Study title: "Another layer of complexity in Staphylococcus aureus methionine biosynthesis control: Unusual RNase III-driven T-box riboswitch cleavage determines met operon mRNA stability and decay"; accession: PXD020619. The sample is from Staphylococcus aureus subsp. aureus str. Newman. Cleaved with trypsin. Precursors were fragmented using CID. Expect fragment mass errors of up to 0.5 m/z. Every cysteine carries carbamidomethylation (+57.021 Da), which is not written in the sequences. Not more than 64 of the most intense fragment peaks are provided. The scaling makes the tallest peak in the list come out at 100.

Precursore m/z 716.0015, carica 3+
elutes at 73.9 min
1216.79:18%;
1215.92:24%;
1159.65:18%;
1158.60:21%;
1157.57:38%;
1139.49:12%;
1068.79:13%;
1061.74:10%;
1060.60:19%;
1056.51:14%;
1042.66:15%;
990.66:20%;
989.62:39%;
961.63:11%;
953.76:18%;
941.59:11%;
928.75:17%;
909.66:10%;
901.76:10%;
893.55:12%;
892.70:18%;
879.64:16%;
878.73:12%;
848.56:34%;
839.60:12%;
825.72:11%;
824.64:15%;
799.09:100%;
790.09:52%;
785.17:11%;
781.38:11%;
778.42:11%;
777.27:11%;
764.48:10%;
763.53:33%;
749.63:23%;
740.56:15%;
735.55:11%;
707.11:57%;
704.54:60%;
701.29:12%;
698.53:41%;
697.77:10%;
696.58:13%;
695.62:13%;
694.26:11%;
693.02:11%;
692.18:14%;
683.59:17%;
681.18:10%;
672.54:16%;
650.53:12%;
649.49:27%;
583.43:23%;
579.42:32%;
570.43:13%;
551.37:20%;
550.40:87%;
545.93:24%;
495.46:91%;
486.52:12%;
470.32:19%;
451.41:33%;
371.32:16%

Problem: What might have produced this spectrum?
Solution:
1. YYQHEGYDTPENVVYIR 99%

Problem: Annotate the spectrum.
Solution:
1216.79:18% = ?;
1215.92:24% = ?;
1159.65:18% = ?;
1158.60:21% = b9 iso1;
1157.57:38% = b9;
1139.49:12% = b9-H2O;
1068.79:13% = ?;
1061.74:10% = ?;
1060.60:19% = ?;
1056.51:14% = b8;
1042.66:15% = ?;
990.66:20% = y8 iso1;
989.62:39% = y8;
961.63:11% = ?;
953.76:18% = ?;
941.59:11% = b7;
928.75:17% = ?;
909.66:10% = ?;
901.76:10% = ?;
893.55:12% = y7 iso1;
892.70:18% = y7;
879.64:16% = ?;
878.73:12% = ?;
848.56:34% = b14^2;
839.60:12% = b14-H2O^2;
825.72:11% = ?;
824.64:15% = ?;
799.09:100% = b13^2;
790.09:52% = b13-H2O^2;
785.17:11% = ?;
781.38:11% = ?;
778.42:11% = ?;
777.27:11% = ?;
764.48:10% = y6 iso1;
763.53:33% = y6;
749.63:23% = b12^2;
740.56:15% = b12-H2O^2;
735.55:11% = ?;
707.11:57% = ?;
704.54:60% = ?;
701.29:12% = ?;
698.53:41% = ?;
697.77:10% = ?;
696.58:13% = ?;
695.62:13% = ?;
694.26:11% = ?;
693.02:11% = ?;
692.18:14% = ?;
683.59:17% = ?;
681.18:10% = ?;
672.54:16% = ?;
650.53:12% = y5 iso1;
649.49:27% = y5;
583.43:23% = ?;
579.42:32% = b9^2;
570.43:13% = b9-H2O^2;
551.37:20% = y4 iso1;
550.40:87% = y4;
545.93:24% = y9^2;
495.46:91% = y8^2;
486.52:12% = ?;
470.32:19% = ?;
451.41:33% = y3;
371.32:16% = ?

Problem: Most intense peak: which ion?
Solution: For m/z 799.09, the assignment is b13^2: the first 13 residues (YYQHEGYDTPENV), charge 2+.

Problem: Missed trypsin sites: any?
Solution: There are none.